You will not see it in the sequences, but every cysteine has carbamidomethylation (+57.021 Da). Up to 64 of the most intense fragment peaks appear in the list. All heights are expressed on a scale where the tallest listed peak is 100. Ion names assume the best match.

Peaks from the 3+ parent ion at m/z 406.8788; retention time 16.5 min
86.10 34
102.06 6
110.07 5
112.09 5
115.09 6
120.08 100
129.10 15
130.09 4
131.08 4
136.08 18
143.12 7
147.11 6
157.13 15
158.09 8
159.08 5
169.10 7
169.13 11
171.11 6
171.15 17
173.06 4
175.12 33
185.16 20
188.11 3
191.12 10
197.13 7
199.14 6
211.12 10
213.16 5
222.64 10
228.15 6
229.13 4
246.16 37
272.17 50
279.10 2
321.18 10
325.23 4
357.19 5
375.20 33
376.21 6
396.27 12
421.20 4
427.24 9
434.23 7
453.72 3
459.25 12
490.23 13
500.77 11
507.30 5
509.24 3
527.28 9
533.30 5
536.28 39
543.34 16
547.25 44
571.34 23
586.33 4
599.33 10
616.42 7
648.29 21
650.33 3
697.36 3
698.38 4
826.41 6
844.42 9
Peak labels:
Imm-F 120.08
y5 547.25
y10++ 536.28
y2 246.16
y3 375.20
y1 175.12
b5 571.34
y6 648.29
a5 543.34
y4 490.23
internal PV-CO 169.13
y9++ 500.77
a2 191.12
y10-H2O++ 527.28
y1-NH3 158.09
internal PV 197.13
Imm-E 102.06
y2-H2O 228.15
Imm-R-NH3 112.09
y3-H2O 357.19
internal TG 159.08
internal GD 173.06
y2-NH3 229.13
internal TG-CO 131.08
b3++ 188.11
Proposed peptide: FARPVTGDEAR (prob. 0.99)
Modifications: none; Theoretical neutral mass: 1217.6153 Da; Intensity explained: 56%; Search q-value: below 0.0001; Protein's organism: Frankia alni; Precursor neutral mass: 1217.615 Da; Order not shown by the fragments: P4-V5

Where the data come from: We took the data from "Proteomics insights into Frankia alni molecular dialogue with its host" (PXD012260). The biological material was derived from Frankia alni ACN14a. Sample details: strain: ACN14a. Protein digestion was performed with trypsin. The peptides were measured on Q Exactive.